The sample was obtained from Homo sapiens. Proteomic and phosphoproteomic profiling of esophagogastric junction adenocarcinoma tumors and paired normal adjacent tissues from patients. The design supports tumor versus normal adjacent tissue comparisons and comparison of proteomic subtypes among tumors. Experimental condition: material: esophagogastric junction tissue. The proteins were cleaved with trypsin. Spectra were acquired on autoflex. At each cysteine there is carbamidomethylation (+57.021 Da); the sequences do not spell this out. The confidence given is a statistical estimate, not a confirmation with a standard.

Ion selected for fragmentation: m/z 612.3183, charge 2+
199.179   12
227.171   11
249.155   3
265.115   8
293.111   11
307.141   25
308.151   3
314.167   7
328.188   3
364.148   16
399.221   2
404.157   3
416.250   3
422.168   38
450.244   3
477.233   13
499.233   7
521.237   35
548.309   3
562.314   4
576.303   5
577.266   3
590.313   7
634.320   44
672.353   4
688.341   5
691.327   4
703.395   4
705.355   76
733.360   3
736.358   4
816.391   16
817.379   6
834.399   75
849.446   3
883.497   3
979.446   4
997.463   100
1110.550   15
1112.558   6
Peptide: LLYEALVDCK
Estimated confidence: 99%
Could also be: none found
Chemical formula: C55H90N12O17S; Calculated mass: 1222.6268 Da; Explained intensity: 91%; Bond coverage: 8 of 9; Protein: Eukaryotic translation initiation factor 3 subunit M (EIF3M, Q7L2H7); Position in protein: 167-176; Species: Homo sapiens; Measured neutral mass: 1222.622 Da; Order taken from the database: C9-K10
Peak identities: 199.18 a2 | 227.17 b2 | 265.12 internal YE-CO | 293.11 internal YE | 307.14 y2 | 314.17 internal EAL | 364.15 internal YEA | 399.22 internal ALVD | 404.16 y3-H2O | 422.17 y3 | 477.23 internal LYEA | 499.23 y8++ | 521.24 y4 | 590.31 b5 | 634.32 y5 | 688.34 y6-NH3 | 703.40 b6 | 705.36 y6 | 816.39 y7-H2O | 817.38 y7-NH3 | 834.40 y7 | 979.45 y8-H2O | 997.46 y8 | 1110.55 y9